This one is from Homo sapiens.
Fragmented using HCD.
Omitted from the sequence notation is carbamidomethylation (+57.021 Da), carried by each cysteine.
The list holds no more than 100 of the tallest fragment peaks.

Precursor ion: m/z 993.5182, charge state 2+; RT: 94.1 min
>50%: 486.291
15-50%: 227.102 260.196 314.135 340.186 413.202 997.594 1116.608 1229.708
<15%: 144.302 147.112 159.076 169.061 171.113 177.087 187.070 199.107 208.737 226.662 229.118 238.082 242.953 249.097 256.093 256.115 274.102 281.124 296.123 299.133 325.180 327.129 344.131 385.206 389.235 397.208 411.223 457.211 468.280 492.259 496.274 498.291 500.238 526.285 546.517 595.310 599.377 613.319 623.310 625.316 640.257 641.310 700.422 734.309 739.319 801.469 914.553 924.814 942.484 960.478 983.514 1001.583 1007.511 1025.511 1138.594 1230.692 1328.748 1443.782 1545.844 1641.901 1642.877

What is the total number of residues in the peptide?
Residue count: 19.

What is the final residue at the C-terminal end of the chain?
Lysine (K)

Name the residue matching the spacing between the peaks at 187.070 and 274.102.
gap=87.032; residue=serine (S); residue mass=87.032

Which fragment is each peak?
147.112  y1 +K
260.196  y2 +L
389.235  y3 +E
486.291  y4 +P
599.377  y5 +I
700.422  y6 +T
801.469  y7 +T
914.553  y8 +L
1001.583  y9 +S
1116.608  y10 +D
1229.708  y11 +L
1328.748  y12 +V
1443.782  y13 +D
1641.901  y15 +PT
187.070  b2 +EG
274.102  b3 +S
468.280  y4-H2O
169.061  b2-H2O
256.093  b3-H2O
327.129  b4-H2O
640.257  b7-H2O
739.319  b8-H2O
159.076  a2
171.113  PT-CO internal
199.107  PT internal
227.102  PE internal
229.118  LD internal
296.123  PTD-H2O internal
314.135  PTD internal
340.186  IPE internal
413.202  PTDV internal
526.285  PTDVL internal
641.310  PTDVLD internal

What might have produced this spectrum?
EGSAPTDVLDSLTTIPELK 0.99

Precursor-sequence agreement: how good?
Theory gives m/z 993.5175; the error is then +0.7 ppm.